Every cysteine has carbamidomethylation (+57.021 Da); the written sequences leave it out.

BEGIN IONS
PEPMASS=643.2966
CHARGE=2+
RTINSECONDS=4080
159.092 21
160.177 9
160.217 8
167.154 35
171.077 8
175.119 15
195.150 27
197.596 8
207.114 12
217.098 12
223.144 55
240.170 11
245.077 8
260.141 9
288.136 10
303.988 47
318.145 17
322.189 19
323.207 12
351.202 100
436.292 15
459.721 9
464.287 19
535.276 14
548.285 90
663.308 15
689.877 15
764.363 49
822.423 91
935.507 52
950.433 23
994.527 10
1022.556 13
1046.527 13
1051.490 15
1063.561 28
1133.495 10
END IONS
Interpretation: FSTWTDPEFR 99%
Modifications: none | Formula: C60H80N14O18 | Calculated mass: 1284.5775 Da | Precursor error: +0.9 ppm | Intensity explained: 31% | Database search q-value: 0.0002 | From protein: Epoxide hydrolase (ephx1, Q7ZVB4) | Species: Danio rerio
Identified fragments: 159.092: W immonium; 175.119: y1; 207.114: a2; 217.098: b2-H2O; 318.145: b3-H2O; 322.189: y2; 548.285: y4; 663.308: y5; 764.363: y6; 950.433: y7; 1051.490: y8

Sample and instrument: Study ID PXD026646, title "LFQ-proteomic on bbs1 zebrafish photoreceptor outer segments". Origin (species): Danio rerio. Recorded for this sample: material: photoreceptor outer segments (retina); genotype: bbs1 knockout; time: adult, 5 months; extract: sucrose gradient enriched outer segments. The sample was digested using trypsin. Spectra were acquired by HCD fragmentation; the instrument was Q Exactive HF.